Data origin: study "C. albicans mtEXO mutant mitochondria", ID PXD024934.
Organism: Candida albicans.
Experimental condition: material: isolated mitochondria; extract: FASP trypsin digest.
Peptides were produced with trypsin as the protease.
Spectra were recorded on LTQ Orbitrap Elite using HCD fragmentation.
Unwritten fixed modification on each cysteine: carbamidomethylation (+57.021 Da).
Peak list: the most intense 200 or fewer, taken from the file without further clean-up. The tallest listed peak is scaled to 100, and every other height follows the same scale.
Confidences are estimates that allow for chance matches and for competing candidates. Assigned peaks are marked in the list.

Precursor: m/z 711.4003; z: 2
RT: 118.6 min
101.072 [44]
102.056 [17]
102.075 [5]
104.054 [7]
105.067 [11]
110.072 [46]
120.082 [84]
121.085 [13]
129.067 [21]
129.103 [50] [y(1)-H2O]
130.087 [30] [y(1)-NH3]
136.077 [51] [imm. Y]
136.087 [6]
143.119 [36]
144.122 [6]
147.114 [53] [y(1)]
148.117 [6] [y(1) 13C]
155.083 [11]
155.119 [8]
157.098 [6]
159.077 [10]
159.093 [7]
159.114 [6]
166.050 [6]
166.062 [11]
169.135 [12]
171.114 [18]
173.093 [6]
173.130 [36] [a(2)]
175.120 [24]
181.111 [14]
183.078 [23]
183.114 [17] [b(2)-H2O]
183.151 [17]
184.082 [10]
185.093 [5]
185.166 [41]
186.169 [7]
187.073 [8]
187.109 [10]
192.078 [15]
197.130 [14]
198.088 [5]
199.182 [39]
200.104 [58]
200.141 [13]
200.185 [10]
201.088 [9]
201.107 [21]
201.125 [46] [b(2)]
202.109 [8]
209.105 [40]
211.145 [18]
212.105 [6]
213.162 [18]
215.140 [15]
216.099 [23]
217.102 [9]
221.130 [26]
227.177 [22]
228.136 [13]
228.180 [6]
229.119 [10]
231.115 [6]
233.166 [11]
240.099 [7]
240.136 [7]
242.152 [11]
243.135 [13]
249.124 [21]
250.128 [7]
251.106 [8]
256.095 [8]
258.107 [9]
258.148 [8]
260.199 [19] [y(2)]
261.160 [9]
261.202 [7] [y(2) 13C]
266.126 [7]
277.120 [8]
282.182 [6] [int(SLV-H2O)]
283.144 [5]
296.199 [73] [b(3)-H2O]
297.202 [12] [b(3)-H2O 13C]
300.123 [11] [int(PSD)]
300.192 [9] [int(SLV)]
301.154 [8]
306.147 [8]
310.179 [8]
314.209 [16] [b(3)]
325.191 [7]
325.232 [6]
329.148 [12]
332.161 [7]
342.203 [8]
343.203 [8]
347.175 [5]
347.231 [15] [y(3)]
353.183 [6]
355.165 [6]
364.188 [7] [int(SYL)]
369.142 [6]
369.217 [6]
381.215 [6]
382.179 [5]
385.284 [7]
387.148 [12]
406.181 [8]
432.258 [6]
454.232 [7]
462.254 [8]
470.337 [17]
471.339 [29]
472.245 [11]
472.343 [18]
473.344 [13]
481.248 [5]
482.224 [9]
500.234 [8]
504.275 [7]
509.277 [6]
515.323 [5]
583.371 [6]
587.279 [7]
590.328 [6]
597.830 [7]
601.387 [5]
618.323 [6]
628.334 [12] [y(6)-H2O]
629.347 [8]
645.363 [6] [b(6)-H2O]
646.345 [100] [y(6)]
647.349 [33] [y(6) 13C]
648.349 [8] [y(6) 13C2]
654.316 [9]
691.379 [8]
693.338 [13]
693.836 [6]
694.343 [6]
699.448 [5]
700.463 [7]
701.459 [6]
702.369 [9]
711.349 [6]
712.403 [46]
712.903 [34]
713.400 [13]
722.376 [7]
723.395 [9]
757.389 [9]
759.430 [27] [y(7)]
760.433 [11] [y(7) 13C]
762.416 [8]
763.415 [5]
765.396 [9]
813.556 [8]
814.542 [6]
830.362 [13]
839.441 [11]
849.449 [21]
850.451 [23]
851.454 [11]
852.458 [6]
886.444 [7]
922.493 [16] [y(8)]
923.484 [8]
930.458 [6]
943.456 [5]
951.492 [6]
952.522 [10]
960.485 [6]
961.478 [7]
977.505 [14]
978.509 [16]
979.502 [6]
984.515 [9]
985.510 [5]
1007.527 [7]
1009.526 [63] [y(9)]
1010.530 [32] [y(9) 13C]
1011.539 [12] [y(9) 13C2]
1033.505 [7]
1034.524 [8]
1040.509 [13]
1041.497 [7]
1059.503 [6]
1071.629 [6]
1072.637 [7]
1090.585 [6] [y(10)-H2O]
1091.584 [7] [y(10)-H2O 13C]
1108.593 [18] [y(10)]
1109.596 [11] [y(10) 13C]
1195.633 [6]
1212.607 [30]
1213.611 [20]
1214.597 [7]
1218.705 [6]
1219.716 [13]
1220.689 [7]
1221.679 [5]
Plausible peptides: {"LSLVSYLPSDSLK": 0.99}
PTMs: none; Calculated monoisotopic mass: 1420.7813 Da; Precursor error: +3.3 ppm; Share of listed intensity explained: 29%; Bond coverage: 9 of 12; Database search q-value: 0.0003; Protein match: SAM complex subunit (SAM37, Q5ALP4); Species: Candida albicans; Measured neutral mass: 1420.786 Da